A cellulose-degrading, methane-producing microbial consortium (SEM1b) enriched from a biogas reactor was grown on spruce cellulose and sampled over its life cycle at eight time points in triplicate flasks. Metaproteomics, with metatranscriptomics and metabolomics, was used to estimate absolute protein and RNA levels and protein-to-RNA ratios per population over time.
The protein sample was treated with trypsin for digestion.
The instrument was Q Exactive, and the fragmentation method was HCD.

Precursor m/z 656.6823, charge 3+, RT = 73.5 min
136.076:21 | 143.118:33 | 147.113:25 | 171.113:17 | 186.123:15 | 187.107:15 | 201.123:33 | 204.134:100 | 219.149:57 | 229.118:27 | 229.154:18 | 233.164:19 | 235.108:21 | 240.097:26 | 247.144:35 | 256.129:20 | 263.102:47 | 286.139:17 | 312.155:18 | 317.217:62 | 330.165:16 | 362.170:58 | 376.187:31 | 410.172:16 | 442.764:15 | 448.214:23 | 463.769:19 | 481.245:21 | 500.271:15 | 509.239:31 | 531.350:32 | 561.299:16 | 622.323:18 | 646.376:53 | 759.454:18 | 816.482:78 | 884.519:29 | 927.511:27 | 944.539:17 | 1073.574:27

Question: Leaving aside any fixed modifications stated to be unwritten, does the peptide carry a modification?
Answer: No modifications to list.

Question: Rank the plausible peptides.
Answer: VFDFISSVEQGIDTLIGK
Probability: 0.99

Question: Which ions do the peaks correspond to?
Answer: 143.12 internal GI-CO, 147.11 y1, 171.11 internal GI, 186.12 y2-H2O, 187.11 y2-NH3, 201.12 internal IS, 204.13 y2, 219.15 a2, 229.12 internal VE, 235.11 internal FD-CO, 247.14 b2, 263.10 internal FD, 286.14 internal GID, 312.16 internal IDT-H2O, 317.22 y3, 330.17 internal IDT, 362.17 b3, 376.19 internal DFI, 410.17 internal FDF, 463.77 y9-H2O²⁺, 481.25 a4, 509.24 b4, 531.35 y5, 622.32 b5, 646.38 y6, 759.45 y7, 816.48 y8, 927.51 y9-NH3, 944.54 y9, 1073.57 y10

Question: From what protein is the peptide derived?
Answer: TROVE domain-containing protein (Cthe_2764, A3DJ34, Acetivibrio thermocellus), residues 463 to 480.

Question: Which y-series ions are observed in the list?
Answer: y1, y2, y3, y5, y6, y7, y8, y9 and y10.

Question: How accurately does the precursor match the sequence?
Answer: The calculated value is m/z 656.6823, and the resulting error is 0.0 ppm.

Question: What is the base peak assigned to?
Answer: Identity of m/z 204.134: y2 - the last 2 residues (GK), charge 1+.